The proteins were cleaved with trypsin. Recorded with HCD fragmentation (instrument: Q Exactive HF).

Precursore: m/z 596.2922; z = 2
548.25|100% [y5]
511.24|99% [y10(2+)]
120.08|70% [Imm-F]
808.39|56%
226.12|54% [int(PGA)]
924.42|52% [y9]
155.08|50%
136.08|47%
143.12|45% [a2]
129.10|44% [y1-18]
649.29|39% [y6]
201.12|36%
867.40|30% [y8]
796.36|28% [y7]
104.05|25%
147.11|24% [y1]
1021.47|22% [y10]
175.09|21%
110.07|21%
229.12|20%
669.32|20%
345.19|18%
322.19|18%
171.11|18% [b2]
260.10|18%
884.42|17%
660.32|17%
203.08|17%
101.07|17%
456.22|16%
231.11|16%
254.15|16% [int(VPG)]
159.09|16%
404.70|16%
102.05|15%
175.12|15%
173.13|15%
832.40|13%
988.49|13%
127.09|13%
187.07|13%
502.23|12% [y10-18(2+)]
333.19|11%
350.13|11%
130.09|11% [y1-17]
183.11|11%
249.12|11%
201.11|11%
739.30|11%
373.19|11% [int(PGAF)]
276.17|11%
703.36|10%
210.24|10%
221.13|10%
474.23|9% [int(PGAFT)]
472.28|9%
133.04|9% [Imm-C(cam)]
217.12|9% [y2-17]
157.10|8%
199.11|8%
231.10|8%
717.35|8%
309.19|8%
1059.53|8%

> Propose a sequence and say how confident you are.
- AVPGAFTPGC(+57.02)SK: 0.99

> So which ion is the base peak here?
The peak at m/z 548.25 belongs to y5, i.e. the last 5 residues (PGCSK), charge 1+.

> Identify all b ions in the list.
b2.